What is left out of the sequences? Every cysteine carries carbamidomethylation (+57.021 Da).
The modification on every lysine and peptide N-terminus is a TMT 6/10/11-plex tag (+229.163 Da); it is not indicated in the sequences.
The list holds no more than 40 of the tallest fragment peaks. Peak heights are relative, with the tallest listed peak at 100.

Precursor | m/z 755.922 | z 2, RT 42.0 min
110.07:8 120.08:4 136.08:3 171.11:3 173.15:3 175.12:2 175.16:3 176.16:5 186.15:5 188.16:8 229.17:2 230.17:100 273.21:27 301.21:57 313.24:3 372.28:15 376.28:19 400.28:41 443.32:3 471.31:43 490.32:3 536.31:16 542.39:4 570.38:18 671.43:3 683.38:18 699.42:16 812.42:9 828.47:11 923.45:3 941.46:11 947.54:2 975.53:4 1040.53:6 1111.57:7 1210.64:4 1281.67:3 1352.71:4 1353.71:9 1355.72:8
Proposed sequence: AVAVEEFCK (99%)
PTMs: only the fixed ones
Elemental formula: C62[13C]8H113N13[15N]2O19S
Matched intensity: 87%
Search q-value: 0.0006
Protein match: Palmitoyl-protein thioesterase ABHD10, mitochondrial (Abhd10, Q6PE15)
Location: 84-92
Neutral mass: 1509.829 Da
Residues whose order the peaks leave open: none
Identified fragments:
m/z 376.28: y1
m/z 536.31: y2
m/z 683.38: y3
m/z 812.42: y4
m/z 941.46: y5
m/z 1040.53: y6
m/z 1111.57: y7
m/z 1210.64: y8
m/z 301.21: b1
m/z 400.28: b2
m/z 471.31: b3
m/z 570.38: b4
m/z 699.42: b5
m/z 828.47: b6
m/z 975.53: b7
m/z 923.45: y5-H2O
m/z 273.21: a1
m/z 372.28: a2
m/z 443.32: a3
m/z 542.39: a4
m/z 671.43: a5
m/z 947.54: a7
m/z 171.11: VA internal
m/z 120.08: F immonium
m/z 230.17: intact tag

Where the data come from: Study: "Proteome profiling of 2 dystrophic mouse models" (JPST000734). The sample was sourced from Mus musculus. Experimental condition: strain: C57BL/6 background; material: tibialis anterior muscle; health: mixed: healthy and Duchenne muscular dystrophy models; time: 80 weeks of age; multiplexed genotypes: wild type, mdx, mdx52 (3 mice each); fraction: IEF fraction 56. Protein digestion was performed with trypsin. The fragmentation method was HCD, and the measurements were made on Q Exactive.